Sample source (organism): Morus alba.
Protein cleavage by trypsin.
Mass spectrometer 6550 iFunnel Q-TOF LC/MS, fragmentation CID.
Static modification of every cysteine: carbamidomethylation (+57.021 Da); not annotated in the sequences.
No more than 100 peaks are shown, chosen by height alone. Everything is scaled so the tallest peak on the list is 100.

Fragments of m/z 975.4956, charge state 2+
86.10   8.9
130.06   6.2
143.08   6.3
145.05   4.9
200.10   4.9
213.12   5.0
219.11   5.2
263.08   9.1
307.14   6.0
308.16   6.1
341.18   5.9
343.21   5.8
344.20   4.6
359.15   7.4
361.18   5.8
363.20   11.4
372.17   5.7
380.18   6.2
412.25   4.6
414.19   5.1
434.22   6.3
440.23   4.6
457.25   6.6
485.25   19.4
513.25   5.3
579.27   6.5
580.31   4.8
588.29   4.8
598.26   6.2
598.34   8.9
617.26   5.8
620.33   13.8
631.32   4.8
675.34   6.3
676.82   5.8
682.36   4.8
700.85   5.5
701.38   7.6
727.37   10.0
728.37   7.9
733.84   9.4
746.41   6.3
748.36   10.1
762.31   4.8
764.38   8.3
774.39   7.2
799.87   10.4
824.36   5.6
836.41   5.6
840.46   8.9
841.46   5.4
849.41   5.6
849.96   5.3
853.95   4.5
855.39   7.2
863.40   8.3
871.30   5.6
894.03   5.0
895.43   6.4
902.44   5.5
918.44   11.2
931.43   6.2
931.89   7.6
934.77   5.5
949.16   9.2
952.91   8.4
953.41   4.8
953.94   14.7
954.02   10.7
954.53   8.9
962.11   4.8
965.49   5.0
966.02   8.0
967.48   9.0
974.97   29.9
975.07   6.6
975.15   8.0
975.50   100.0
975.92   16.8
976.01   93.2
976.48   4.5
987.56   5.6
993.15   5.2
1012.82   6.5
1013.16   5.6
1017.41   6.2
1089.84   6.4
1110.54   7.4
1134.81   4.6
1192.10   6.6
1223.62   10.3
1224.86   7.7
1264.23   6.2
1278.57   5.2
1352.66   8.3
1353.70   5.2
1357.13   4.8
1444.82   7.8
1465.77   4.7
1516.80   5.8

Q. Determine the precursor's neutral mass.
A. Subtract 1.00728 from the m/z and multiply the result by 2: 1948.977 Da.

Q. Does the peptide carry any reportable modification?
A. Modifications to report: none.

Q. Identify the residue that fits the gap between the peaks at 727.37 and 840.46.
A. The two peaks differ by 113.09; this matches leucine or isoleucine (L/I), residue mass 113.08.

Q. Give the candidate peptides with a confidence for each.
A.
1. WGGALLELSQFQSVAESK [0.90]

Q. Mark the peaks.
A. 975.50 prec++, 976.01 prec++ iso1, 485.25 b5, 620.33 y6, 1223.62 y11, 727.37 b7, 86.10 imm L/I, 840.46 b8, 598.34 b6, 1352.66 y12, 728.37 b7 iso1, 1110.54 y10, 457.25 a5, 434.22 y4, 1516.80 b14, 372.17 b4, 841.46 b8 iso1, 1465.77 y13, 853.95 y16++

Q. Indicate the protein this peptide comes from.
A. Mitochondrial import receptor subunit TOM20 (L484_001647, W9SL37, Morus notabilis), residues 38 to 55.

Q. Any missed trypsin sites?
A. Zero missed sites.

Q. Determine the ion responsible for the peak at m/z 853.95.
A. For m/z 853.95, the assignment is y16++: the last 16 residues (GALLELSQFQSVAESK), charge 2+.